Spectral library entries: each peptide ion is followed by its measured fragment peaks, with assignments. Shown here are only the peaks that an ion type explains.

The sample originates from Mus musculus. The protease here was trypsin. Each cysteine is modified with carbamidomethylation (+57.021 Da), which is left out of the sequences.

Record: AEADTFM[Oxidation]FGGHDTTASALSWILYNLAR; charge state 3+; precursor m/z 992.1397
* 102.055 -> 9.25 = imm E
* 110.071 -> 7.79 = imm H
* 120.081 -> 44.65 = imm F
* 136.076 -> 42.70 = imm Y
* 159.077 -> 6.94 = int(AS)
* 159.091 -> 32.89 = imm W
* 173.092 -> 27.69 = a2+
* 173.129 -> 7.92 = int(LS-CO)
* 175.119 -> 35.42 = y1+
* 201.087 -> 51.12 = b2+
* 201.122 -> 20.19 = int(LS)
* 217.081 -> 8.06 = int(DT)
* 228.134 -> 8.01 = int(NL)
* 246.155 -> 13.42 = y2+
* 272.124 -> 8.51 = b3+
* 274.118 -> 12.02 = int(SW)
* 391.197 -> 7.65 = int(LYN)
* 473.285 -> 22.38 = y4+
* 488.198 -> 6.51 = b5+
* 636.346 -> 76.61 = y5+
* 749.431 -> 100.00 = y6+
* 819.323 -> 17.41 = b16-H2O++
* 862.514 -> 67.77 = y7+
* 1048.601 -> 55.66 = y8+
* 1135.625 -> 89.40 = y9+
* 1248.712 -> 25.39 = y10+
* 1406.777 -> 14.38 = y12+
Reliability: 99%

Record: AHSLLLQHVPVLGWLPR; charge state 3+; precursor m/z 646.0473
* 101.071 -> 2.70 = imm Q
* 110.072 -> 63.87 = imm H
* 159.091 -> 3.50 = imm W
* 169.133 -> 9.43 = int(VP-CO)
* 173.129 -> 2.73 = int(SL-CO)
* 175.119 -> 4.42 = y1+
* 181.108 -> 6.10 = a2+
* 197.128 -> 8.12 = int(VP)
* 199.180 -> 5.45 = int(LL-CO)
* 201.123 -> 5.79 = int(SL)
* 209.103 -> 26.88 = b2+
* 227.175 -> 2.87 = int(LL)
* 237.135 -> 2.72 = int(HV)
* 255.147 -> 3.84 = y2-NH3+
* 272.174 -> 7.46 = y2+
* 278.125 -> 2.85 = b3-H2O+
* 296.135 -> 4.95 = b3+
* 310.213 -> 2.45 = int(PVL)
* 314.207 -> 3.41 = int(SLL)
* 391.208 -> 2.53 = b4-H2O+
* 409.220 -> 3.59 = b4+
* 441.749 -> 5.14 = b8-H2O++
* 450.755 -> 22.77 = b8++
* 469.285 -> 3.93 = y8++
* 500.293 -> 3.97 = b9++
* 522.303 -> 9.70 = b5+
* 553.311 -> 2.43 = int(PVLGW)
* 571.331 -> 2.51 = y4+
* 617.374 -> 2.19 = b6-H2O+
* 628.357 -> 11.36 = y5+
* 635.387 -> 9.44 = b6+
* 666.394 -> 2.49 = int(PVLGWL)
* 741.441 -> 14.60 = y6+
* 745.432 -> 6.20 = b7-H2O+
* 763.447 -> 22.67 = b7+
* 840.510 -> 4.80 = y7+
* 864.512 -> 2.59 = y15++
* 900.503 -> 5.20 = b8+
* 920.538 -> 2.64 = y8-NH3+
* 937.560 -> 100.00 = y8+
* 999.568 -> 2.94 = b9+
* 1036.632 -> 6.83 = y9+
* 1173.692 -> 3.89 = y10+
Reliability: 99%

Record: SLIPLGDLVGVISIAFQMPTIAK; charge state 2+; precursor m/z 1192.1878
* 120.081 -> 23.08 = imm F
* 129.102 -> 24.19 = y1-H2O+
* 147.112 -> 16.21 = y1+
* 171.113 -> 10.46 = int(LG)
* 173.128 -> 22.95 = a2+
* 183.149 -> 29.83 = int(IP-CO)
* 199.107 -> 10.68 = int(PT)
* 201.123 -> 46.58 = b2+
* 211.143 -> 20.35 = int(IP)
* 218.149 -> 12.32 = y2+
* 268.166 -> 16.94 = int(PLG)
* 276.134 -> 11.07 = int(FQ)
* 294.182 -> 10.96 = int(PTI-H2O)
* 312.191 -> 9.92 = int(PTI)
* 314.206 -> 13.98 = b3+
* 383.190 -> 100.00 = int(PLGD)
* 496.274 -> 48.51 = int(PLGDL)
* 529.337 -> 81.54 = y5+
* 595.345 -> 36.99 = int(PLGDLV)
* 660.382 -> 31.62 = y6+
* 696.390 -> 11.87 = b7+
* 771.395 -> 9.98 = y7-NH3+
* 788.429 -> 12.21 = y7+
* 935.496 -> 29.05 = y8+
* 1006.540 -> 38.55 = y9+
* 1035.577 -> 12.55 = y20++
* 1036.087 -> 22.88 = y20++ iso1
* 1046.610 -> 13.48 = b11-H2O+
* 1119.607 -> 18.77 = y10+
* 1206.648 -> 42.48 = y11+
* 1319.741 -> 47.41 = y12+
* 1418.795 -> 11.44 = y13+
* 1475.832 -> 59.18 = y14+
* 1574.889 -> 25.68 = y15+
Reliability: 99%